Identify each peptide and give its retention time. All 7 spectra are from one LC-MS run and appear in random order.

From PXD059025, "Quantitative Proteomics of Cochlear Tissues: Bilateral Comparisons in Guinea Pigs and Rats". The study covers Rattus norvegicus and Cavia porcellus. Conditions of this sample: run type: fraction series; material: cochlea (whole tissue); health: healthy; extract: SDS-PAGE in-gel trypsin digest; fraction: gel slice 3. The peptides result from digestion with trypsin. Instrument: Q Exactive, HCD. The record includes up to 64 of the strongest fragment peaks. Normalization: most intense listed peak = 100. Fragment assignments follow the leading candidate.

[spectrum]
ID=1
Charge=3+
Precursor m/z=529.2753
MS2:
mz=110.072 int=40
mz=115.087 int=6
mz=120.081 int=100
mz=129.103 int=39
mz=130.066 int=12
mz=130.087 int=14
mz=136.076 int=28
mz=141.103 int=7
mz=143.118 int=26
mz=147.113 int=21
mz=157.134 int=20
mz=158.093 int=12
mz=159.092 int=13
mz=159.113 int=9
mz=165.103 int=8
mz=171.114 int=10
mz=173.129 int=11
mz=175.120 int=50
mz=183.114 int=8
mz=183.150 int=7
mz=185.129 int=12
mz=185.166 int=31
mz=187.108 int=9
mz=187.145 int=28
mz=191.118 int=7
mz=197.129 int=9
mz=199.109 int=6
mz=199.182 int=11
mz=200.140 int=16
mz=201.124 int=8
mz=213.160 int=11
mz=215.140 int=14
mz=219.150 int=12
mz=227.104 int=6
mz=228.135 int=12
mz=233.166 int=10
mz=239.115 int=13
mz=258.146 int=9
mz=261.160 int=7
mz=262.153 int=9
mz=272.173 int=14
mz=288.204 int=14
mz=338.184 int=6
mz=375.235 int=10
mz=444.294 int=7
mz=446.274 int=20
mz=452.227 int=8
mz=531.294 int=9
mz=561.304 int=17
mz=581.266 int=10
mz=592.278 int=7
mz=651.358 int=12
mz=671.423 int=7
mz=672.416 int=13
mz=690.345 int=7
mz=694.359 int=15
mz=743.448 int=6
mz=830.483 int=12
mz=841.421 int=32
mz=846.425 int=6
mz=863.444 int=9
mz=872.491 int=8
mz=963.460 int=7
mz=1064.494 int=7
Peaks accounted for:
mz,ion
175.12,y(1) +R
262.15,y(2) +S
375.24,y(3) +L
446.27,y(4) +A
561.30,y(5) +D
690.35,y(6) +E
963.46,y(8) +SW
171.11,b(2) +GL
158.09,y(1)-NH3
592.28,y(10)-H2O^2+
143.12,a(2)
110.07,imm. H
159.09,imm. W
Ranking:
#1 GLLTHTSWEDALSR [confident, 99%]
Elution time: 33.1 minutes

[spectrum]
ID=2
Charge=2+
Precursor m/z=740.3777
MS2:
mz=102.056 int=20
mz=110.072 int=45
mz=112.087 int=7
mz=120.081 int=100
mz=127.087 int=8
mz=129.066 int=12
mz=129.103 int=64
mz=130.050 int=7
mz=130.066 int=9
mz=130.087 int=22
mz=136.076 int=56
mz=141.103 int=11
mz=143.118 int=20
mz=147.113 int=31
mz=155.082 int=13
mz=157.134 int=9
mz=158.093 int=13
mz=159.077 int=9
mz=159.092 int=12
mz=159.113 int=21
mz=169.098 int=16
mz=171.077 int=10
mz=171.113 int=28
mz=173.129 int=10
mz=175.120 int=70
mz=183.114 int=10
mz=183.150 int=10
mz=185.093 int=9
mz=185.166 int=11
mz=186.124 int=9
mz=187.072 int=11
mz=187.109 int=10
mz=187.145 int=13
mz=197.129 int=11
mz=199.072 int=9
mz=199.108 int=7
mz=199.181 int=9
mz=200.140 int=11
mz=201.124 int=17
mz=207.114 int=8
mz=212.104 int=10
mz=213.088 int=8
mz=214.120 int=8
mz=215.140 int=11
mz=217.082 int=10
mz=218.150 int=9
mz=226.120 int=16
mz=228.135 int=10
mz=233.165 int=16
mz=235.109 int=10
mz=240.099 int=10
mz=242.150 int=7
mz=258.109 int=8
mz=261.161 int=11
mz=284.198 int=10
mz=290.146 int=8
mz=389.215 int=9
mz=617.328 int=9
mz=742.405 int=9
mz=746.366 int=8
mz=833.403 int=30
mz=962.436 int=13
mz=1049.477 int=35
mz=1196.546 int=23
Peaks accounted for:
mz,ion
175.12,y(1) +R
290.15,y(2) +D
389.22,y(3) +V
617.33,y(5) +EV
746.37,y(6) +E
833.40,y(7) +S
962.44,y(8) +E
1049.48,y(9) +S
1196.55,y(10) +F
171.11,b(2) +IG
284.20,b(3) +I
158.09,y(1)-NH3
143.12,a(2)
102.06,imm. E
112.09,imm. R-NH3
120.08,imm. F
Ranking:
#1 IGIFSESEEVVDR [confident, 99%]
Elution time: 33.1 minutes

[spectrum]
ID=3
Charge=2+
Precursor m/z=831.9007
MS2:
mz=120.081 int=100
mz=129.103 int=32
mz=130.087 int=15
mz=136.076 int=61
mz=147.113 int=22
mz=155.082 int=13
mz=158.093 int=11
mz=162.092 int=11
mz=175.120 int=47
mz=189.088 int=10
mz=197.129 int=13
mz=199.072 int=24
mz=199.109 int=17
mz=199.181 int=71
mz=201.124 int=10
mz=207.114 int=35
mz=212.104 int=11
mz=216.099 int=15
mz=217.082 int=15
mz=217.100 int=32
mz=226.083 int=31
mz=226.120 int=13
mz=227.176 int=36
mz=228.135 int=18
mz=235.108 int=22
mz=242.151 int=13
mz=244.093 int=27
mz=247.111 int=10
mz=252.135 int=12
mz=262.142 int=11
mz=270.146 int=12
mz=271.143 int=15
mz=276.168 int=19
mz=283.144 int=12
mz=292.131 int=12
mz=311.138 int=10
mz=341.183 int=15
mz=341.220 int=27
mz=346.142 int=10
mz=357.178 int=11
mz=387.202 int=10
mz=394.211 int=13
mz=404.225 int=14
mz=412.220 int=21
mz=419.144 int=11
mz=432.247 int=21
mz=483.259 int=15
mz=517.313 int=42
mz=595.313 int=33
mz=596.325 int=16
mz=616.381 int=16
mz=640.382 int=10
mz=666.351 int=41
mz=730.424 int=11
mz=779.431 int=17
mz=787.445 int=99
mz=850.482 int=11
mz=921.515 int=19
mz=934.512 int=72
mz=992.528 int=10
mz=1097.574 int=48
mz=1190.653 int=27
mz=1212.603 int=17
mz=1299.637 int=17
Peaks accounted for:
mz,ion
175.12,y(1) +R
276.17,y(2) +T
404.23,y(3) +Q
517.31,y(4) +L
616.38,y(5) +V
730.42,y(6) +N
787.45,y(7) +G
934.51,y(8) +F
1097.57,y(9) +Y
1212.60,y(10) +D
1299.64,y(11) +S
235.11,b(2) +FS
158.09,y(1)-NH3
387.20,y(3)-NH3
217.10,b(2)-H2O
346.14,b(3)-H2O
207.11,a(2)
189.09,internal-SE-CO
199.07,internal-SE-H2O
217.08,internal-SE
242.15,internal-LQ
271.14,internal-GNV
283.14,internal-YF-CO
311.14,internal-YF
341.22,internal-VLQ
419.14,internal-SESD
120.08,imm. F
136.08,imm. Y
Ranking:
#1 FSESDYFGNVLQTR [confident, 99%]
Elution time: 35.6 minutes

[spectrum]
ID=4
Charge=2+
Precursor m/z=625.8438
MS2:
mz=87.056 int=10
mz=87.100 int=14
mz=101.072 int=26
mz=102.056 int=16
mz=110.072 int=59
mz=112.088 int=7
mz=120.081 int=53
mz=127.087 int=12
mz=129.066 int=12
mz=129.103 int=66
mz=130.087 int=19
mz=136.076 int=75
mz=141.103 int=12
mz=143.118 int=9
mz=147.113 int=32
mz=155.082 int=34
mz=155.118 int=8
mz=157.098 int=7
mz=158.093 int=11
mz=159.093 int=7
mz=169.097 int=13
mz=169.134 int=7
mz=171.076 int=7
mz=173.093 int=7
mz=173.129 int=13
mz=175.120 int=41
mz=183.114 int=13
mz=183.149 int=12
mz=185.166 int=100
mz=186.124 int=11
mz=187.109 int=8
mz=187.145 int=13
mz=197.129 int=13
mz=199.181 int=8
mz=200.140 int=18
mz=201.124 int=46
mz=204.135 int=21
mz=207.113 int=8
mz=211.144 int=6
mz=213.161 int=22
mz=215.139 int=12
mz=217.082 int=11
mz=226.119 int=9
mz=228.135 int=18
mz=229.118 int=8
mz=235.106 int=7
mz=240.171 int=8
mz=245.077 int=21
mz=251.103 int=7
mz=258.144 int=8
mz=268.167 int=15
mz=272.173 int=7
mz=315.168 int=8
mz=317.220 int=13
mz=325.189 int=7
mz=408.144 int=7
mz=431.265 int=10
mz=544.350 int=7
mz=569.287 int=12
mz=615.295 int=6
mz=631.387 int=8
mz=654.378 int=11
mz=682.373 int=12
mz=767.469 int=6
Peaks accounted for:
mz,ion
147.11,y(1) +K
204.14,y(2) +G
317.22,y(3) +L
431.27,y(4) +N
544.35,y(5) +L
631.39,y(6) +S
569.29,y(10)^2+
213.16,b(2) +LV
129.10,y(1)-H2O
130.09,y(1)-NH3
186.12,y(2)-H2O
187.11,y(2)-NH3
185.17,a(2)
315.17,internal-SLN
408.14,internal-DEY
87.06,imm. N
102.06,imm. E
136.08,imm. Y
Ranking:
#1 LVDEYSLNLGK [confident, 99%]
Elution time: 30.9 minutes

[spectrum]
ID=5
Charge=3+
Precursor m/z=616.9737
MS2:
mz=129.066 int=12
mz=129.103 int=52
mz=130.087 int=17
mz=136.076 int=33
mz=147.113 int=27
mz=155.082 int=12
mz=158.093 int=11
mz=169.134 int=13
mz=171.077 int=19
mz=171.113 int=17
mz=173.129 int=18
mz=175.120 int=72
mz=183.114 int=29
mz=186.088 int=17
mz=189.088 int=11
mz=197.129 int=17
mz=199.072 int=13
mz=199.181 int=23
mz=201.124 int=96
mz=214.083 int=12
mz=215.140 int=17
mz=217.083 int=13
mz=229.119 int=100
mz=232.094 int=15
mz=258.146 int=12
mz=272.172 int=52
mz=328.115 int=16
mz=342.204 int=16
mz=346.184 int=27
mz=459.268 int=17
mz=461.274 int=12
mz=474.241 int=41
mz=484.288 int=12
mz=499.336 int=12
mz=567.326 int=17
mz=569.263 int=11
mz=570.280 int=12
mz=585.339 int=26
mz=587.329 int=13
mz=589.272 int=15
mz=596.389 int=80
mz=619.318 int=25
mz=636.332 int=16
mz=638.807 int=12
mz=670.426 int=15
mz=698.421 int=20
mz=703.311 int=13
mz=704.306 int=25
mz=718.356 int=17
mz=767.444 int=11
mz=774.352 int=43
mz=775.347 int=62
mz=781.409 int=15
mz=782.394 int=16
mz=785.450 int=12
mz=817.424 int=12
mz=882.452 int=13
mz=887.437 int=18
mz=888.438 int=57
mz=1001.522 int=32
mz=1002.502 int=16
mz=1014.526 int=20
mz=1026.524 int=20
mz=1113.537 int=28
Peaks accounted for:
mz,ion
175.12,y(1) +R
346.18,y(3) +GN
459.27,y(4) +I
587.33,y(5) +Q
781.41,y(7) +GH
882.45,y(8) +T
1113.54,y(11) +SGS
638.81,y(12)^2+ +Y
229.12,b(2) +EV
158.09,y(1)-NH3
201.12,a(2)
214.08,internal-SGS-H2O
232.09,internal-SGS
258.15,internal-GSI
136.08,imm. Y
Ranking:
#1 EVSGSIYSGSTGHQIGNR [confident, 99%]
Elution time: 23.4 minutes

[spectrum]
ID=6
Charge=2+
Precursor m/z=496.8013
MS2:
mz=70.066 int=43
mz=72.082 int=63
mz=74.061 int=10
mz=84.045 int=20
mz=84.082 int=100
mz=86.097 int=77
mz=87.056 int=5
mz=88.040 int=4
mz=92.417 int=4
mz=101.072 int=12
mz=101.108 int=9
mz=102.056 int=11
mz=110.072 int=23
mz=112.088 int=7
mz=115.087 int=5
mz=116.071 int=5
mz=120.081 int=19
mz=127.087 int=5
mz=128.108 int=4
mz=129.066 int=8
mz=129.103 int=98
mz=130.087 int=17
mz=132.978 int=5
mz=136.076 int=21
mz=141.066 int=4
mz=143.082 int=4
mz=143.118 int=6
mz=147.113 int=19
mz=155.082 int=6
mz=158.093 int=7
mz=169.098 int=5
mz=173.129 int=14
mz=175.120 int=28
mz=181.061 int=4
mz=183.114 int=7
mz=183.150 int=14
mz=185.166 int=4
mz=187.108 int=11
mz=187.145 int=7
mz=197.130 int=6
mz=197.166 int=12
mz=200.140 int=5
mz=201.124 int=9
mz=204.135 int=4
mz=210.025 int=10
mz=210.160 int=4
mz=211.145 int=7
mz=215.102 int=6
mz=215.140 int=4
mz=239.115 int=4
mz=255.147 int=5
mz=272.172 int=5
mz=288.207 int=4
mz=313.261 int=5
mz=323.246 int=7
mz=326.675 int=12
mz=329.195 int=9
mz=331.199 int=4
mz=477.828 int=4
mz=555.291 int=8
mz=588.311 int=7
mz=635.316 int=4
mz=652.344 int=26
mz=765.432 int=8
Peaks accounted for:
mz,ion
175.12,y(1) +R
272.17,y(2) +P
329.20,y(3) +G
555.29,y(5) +PE
652.34,y(6) +P
326.68,y(6)^2+
765.43,y(7) +L
158.09,y(1)-NH3
255.15,y(2)-NH3
635.32,y(6)-NH3
210.16,b(2)-H2O
211.15,b(2)-NH3
323.25,b(3)-H2O
101.11,a(1)
313.26,a(3)
70.07,imm. P
72.08,imm. V
84.05,imm. E-H2O
84.08,imm. K-NH3
86.10,imm. L/I
102.06,imm. E
112.09,imm. R-NH3
Ranking:
#1 KVLPPEGPR [confident, 99%]
Elution time: 19.9 minutes

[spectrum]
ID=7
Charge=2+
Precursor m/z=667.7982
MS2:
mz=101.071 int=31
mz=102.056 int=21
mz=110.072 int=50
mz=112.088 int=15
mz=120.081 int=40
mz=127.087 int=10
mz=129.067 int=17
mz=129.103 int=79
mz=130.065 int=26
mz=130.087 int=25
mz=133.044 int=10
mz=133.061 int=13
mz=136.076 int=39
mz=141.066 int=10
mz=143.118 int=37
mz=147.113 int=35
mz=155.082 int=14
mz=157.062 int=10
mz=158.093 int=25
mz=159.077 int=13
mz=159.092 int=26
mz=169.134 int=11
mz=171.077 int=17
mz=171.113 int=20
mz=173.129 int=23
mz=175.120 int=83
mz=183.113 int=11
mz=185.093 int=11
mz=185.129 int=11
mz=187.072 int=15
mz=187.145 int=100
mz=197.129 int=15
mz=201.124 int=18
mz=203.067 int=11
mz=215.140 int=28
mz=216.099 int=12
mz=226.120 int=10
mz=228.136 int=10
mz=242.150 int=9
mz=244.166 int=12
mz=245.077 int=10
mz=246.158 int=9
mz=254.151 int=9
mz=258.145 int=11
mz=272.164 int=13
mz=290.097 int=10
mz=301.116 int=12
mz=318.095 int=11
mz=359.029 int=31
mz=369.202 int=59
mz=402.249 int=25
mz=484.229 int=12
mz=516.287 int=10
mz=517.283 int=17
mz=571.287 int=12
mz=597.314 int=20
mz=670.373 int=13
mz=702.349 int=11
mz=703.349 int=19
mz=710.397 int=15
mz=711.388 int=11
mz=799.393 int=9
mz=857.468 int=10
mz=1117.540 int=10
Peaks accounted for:
mz,ion
175.12,y(1) +R
369.20,y(3) +HG
484.23,y(4) +D
597.31,y(5) +L
710.40,y(6) +I
857.47,y(7) +F
203.07,b(2) +SD
318.10,b(3) +D
158.09,y(1)-NH3
290.10,a(3)
110.07,imm. H
112.09,imm. R-NH3
120.08,imm. F
133.04,imm. C(cam)
Ranking:
#1 SDDC[+57.0215]FILDHGR [confident, 99%]
Elution time: 27.3 minutes